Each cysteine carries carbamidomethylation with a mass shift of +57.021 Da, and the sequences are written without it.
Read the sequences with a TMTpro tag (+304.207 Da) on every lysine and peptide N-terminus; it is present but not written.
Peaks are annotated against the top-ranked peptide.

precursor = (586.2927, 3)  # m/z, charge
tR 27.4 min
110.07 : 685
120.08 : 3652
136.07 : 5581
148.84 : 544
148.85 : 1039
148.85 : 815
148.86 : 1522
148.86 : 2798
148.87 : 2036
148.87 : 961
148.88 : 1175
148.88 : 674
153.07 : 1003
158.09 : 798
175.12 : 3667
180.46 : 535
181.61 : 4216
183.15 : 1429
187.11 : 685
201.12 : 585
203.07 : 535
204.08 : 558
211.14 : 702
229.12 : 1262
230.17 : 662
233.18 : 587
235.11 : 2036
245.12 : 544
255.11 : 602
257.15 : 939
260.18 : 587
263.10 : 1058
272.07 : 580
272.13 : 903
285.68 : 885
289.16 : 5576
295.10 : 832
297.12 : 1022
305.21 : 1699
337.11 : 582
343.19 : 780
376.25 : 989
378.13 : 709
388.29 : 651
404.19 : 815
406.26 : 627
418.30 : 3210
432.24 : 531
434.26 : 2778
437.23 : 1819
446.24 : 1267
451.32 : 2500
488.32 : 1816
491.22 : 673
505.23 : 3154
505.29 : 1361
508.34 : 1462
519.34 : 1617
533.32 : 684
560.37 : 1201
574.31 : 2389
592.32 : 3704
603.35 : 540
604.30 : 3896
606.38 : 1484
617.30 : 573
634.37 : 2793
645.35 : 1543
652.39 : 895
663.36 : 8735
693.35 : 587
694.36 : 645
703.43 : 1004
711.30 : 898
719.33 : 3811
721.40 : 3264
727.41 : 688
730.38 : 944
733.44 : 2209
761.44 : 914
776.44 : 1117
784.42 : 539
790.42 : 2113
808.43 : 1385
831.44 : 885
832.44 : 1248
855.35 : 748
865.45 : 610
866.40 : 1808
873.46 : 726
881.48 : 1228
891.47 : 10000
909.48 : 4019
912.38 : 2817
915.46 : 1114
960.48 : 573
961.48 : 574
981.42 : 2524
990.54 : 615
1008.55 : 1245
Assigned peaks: y1 +R (175.12); y2 +N (289.16); y3 +D (404.19); y4 +T (505.23); y5 +V (604.30); y6 +D (719.33); y7 +F (866.40); y8 +D (981.42); y8 2+ (491.22); b1 +E (434.26); b2 +A (505.29); b3 +S (592.32); b4 +A (663.36); b5 +L (776.44); b6 +D (891.47); y1-NH3 (158.09); y2-NH3 (272.13); b3-H2O (574.31); b4-H2O (645.35); b6-H2O (873.46); a1 (406.26); internal ASAL (343.19); internal DFD (378.13); immonium F (120.08); tag ion (305.21)
Call: EASALDFDVTDNR [high]
Theoretical neutral mass: 1755.8600 Da | Backbone bonds with an ion: 12 of 12 | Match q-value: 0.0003 | Species: Homo sapiens | Stretches of unproven order: none
Probably co-isolated: ISEVLGGSGYNSDR [z=3] - b3 (634.37); y6 (711.30); b4 (733.44); y8 (855.35); y9 (912.38)

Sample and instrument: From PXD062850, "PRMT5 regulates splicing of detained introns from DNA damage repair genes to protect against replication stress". The specimen is from Homo sapiens. Proteolytic enzyme: trypsin. Acquisition: HCD on Orbitrap Eclipse.